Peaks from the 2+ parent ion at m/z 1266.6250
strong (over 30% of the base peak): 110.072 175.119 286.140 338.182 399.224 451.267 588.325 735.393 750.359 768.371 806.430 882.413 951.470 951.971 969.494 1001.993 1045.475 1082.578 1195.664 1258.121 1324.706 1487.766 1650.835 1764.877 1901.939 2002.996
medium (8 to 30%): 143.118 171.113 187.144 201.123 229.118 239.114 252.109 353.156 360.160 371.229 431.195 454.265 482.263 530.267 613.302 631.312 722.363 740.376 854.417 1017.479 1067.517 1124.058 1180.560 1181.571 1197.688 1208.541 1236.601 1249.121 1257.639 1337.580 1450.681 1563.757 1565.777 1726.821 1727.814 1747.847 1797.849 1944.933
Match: AVDLMTHNYYELLYAFHIYR, probability 0.99
Precursor error: +1.9 ppm
From protein: Nuclear pore complex protein Nup160 (NUP160, Q12769)
Precursor neutral mass: 2531.235 Da
Order taken from the database: A1-V2
Peak labels: 110.07 [H immonium], 143.12 [a2], 171.11 [b2], 175.12 [y1], 201.12 [int DL-28], 229.12 [int DL], 239.11 [int TH], 252.11 [int HN], 286.14 [b3], 338.18 [y2], 353.16 [int THN], 360.16 [int DLM], 371.23 [a4], 399.22 [b4], 451.27 [y3], 530.27 [b5], 588.33 [y4], 613.30 [b6-18], 631.31 [b6], 735.39 [y5], 740.38 [a7], 750.36 [b7-18], 768.37 [b7], 806.43 [y6], 854.42 [a8], 882.41 [b8], 951.47 [y14(2+)], 951.97 [y14(2+) 13C], 969.49 [y7], 1001.99 [y15(2+)], 1017.48 [a9], 1045.48 [b9], 1067.52 [y16(2+)], 1082.58 [y8], 1124.06 [y17(2+)], 1181.57 [y18(2+)], 1195.66 [y9], 1208.54 [b10], 1258.12 [prec-17(2+)], 1324.71 [y10], 1337.58 [b11], 1487.77 [y11], 1563.76 [b13], 1650.84 [y12], 1726.82 [b14], 1727.81 [b14 13C], 1747.85 [y13-17], 1764.88 [y13], 1797.85 [b15], 1901.94 [y14], 1944.93 [b16], 2003.00 [y15]

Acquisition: Organism of origin: Homo sapiens. The digest was prepared with trypsin. How were the ions fragmented? By HCD.